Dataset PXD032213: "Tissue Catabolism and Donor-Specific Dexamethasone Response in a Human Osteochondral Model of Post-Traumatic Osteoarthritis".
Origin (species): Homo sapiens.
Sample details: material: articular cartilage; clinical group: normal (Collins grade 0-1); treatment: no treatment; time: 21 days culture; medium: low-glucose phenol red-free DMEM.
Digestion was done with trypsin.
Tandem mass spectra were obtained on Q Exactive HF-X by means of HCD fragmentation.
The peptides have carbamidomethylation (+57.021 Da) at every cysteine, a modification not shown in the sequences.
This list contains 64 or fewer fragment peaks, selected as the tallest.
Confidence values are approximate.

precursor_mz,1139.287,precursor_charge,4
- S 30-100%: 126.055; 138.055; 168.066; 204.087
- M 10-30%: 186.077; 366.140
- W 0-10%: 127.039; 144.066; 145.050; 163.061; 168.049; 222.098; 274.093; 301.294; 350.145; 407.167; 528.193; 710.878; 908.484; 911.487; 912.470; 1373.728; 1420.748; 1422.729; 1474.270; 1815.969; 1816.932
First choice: no confident match